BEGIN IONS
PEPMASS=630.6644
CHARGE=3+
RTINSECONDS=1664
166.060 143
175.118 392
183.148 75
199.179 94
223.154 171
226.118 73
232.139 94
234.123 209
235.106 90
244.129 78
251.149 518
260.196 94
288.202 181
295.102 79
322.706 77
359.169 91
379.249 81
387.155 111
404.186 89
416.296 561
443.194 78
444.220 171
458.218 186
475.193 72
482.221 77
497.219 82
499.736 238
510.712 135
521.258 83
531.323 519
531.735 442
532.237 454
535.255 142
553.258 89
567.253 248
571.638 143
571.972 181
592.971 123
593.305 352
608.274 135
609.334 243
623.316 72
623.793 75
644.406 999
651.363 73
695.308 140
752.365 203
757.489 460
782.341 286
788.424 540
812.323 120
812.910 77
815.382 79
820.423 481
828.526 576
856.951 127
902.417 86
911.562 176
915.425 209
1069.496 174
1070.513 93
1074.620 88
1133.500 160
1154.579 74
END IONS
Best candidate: LHSREEYM(ox)ALIDKIR (99%)
Modified residues: oxidation on M8
Calculated mass: 1888.9829 Da
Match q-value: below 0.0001
Taxon: Flavobacterium johnsoniae
Residues whose order the peaks leave open: S3-E6
Assignments: 644.406 is y5, 828.526 is y7, 416.296 is y3, 788.424 is y13-CH4SO++, 531.323 is y4, 251.149 is b2, 820.423 is y13++, 757.489 is y6, 532.237 is b8++ isotope, 531.735 is b8++, 175.118 is y1, 567.253 is b9++, 609.334 is prec-CH4SO+++, 915.425 is b7, 752.365 is b6, 458.218 is b7++, 288.202 is y2, 911.562 is y8-CH4SO, 1069.496 is b9-CH4SO, 223.154 is a2, 1133.500 is b9, 592.971 is y14+++, 1074.620 is y9-CH4SO, 379.249 is y6++, 244.129 is DK internal, 322.706 is y5++, 623.793 is b10++

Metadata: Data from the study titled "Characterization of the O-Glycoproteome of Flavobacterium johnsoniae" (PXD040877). Origin (species): Flavobacterium johnsoniae UW101. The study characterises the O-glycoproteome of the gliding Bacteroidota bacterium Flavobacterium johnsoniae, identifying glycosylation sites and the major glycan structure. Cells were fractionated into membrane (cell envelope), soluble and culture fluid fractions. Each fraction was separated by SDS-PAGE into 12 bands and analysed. The sample: strain: UW101; material: soluble fraction; extract: SDS-PAGE gel bands, trypsin digest. Protein cleavage by trypsin. The instrument was Orbitrap Fusion Lumos.